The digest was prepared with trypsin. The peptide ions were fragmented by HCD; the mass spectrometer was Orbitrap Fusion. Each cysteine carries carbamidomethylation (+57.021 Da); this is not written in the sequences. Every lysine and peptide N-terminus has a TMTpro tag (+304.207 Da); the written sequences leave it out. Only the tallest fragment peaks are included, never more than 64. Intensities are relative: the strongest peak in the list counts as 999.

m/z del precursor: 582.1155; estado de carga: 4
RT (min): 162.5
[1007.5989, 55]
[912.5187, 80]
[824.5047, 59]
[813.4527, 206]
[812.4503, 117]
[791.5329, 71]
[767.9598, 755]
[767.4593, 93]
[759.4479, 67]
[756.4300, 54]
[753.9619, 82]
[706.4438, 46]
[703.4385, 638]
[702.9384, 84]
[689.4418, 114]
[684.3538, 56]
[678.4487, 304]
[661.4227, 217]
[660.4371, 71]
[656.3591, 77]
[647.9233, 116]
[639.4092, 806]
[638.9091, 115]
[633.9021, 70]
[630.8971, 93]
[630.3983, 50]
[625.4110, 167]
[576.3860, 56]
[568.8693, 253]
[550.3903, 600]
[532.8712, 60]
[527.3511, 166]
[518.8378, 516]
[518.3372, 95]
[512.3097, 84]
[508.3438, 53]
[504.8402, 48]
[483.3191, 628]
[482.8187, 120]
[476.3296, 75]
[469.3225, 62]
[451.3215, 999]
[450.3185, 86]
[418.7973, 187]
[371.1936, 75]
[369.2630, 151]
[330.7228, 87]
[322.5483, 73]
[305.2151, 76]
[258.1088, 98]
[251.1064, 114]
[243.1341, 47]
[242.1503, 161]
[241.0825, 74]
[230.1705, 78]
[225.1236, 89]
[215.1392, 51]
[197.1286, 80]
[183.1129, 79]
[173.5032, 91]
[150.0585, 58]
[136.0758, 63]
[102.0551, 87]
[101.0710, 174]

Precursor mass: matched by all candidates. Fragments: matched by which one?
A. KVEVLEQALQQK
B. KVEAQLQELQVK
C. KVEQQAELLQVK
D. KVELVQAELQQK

Answer: B

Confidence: secure, 99%
Assignments:
  101.0710 immonium Q
  102.0551 immonium E
  215.1392 internal EL-CO
  225.1236 internal EL-H2O
  242.1503 internal QL
  243.1341 internal EL
  258.1088 internal QE
  305.2151 cleaved tag
  369.2630 b1 2+
  371.1936 internal LQE
  418.7973 b2 2+
  451.3215 y1
  483.3191 b3 2+
  518.8378 b4 2+
  550.3903 y2
  630.3983 b6-H2O 2+
  630.8971 b6-NH3 2+
  639.4092 b6 2+
  660.4371 y3-H2O
  661.4227 y3-NH3
  678.4487 y3
  703.4385 b7 2+
  759.4479 b8-NH3 2+
  767.9598 b8 2+
  791.5329 y4
  824.5047 b9 2+